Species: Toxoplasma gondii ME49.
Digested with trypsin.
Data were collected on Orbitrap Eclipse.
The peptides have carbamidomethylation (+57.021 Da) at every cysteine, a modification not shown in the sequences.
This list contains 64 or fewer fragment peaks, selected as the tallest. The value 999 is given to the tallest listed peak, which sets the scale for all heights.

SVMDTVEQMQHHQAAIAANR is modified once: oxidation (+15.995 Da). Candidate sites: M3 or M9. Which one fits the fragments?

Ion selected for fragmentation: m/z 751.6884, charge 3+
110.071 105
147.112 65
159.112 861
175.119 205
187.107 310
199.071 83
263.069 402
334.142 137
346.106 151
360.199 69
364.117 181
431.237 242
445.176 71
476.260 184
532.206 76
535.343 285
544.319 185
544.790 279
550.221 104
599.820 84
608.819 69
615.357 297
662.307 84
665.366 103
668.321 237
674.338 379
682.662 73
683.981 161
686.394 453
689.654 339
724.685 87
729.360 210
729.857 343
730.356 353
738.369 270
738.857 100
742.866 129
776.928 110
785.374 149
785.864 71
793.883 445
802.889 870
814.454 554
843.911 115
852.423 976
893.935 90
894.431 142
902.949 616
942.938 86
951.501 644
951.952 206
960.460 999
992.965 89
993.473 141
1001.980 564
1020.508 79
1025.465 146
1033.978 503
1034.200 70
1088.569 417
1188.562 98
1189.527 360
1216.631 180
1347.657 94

Result: site M3, SVM[+15.9949]DTVEQMQHHQAAIAANR. On the basis of y14(2+) at 802.889, y15(2+) at 852.423 and y17(2+) at 960.460, the site that fits is M3, not M9.

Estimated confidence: almost certain
What each peak is: 110.071 = imm. H | 159.112 = a2 | 175.119 = y1 | 187.107 = b2 | 263.069 = int. M[+15.9949]D | 334.142 = b3 | 346.106 = int. M[+15.9949]DT-18 | 360.199 = y3 | 364.117 = int. M[+15.9949]DT | 431.237 = y4 | 476.260 = y9(2+) | 532.206 = b5-18 | 544.319 = y5 | 544.790 = y10(2+) | 550.221 = b5 | 608.819 = y11(2+) | 615.357 = y6 | 674.338 = y12(2+) | 686.394 = y7 | 689.654 = y18(3+) | 729.857 = y13-17(2+) | 730.356 = precursor-64(3+) | 738.369 = y13(2+) | 793.883 = y14-18(2+) | 802.889 = y14(2+) | 814.454 = y8 | 843.911 = y15-17(2+) | 852.423 = y15(2+) | 893.935 = y16-18(2+) | 894.431 = y16-17(2+) | 902.949 = y16(2+) | 951.952 = y17-17(2+) | 960.460 = y17(2+) | 1001.980 = y18-64(2+) | 1025.465 = y18-17(2+) | 1033.978 = y18(2+) | 1088.569 = y10 | 1216.631 = y11 | 1347.657 = y12